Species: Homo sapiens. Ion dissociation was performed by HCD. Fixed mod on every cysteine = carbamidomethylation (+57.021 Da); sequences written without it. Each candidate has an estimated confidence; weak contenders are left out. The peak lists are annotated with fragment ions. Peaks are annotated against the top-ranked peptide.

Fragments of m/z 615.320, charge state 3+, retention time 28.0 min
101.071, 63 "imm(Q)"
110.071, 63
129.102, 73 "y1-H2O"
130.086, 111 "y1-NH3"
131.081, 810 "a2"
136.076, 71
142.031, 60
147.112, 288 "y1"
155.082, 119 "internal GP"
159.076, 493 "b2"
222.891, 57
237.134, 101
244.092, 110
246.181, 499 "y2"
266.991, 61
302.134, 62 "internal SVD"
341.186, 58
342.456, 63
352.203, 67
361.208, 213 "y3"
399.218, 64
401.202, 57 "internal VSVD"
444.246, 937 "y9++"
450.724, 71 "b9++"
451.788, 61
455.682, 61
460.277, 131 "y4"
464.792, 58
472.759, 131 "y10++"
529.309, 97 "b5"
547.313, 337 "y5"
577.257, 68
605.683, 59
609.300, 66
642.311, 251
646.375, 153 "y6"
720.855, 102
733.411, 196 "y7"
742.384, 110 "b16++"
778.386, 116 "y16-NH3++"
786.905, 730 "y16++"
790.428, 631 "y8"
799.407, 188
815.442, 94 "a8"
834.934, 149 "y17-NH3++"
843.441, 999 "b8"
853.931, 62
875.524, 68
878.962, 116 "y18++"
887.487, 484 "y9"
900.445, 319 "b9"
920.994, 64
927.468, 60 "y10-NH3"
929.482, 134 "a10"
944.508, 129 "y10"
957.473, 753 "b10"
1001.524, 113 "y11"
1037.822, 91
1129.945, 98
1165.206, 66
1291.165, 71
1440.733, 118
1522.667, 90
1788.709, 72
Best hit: SALTREGQGGPGSVSVDVK, probability 0.99
Modified residues: none | Molecular formula: C76H130N24O29 | Theoretical neutral mass: 1842.9436 Da | Matched intensity: 80% | Backbone bonds with an ion: 15 of 18 | Protein: Synemin (SYNM, O15061) | Position in protein: 969-987 | Neutral mass: 1842.938 Da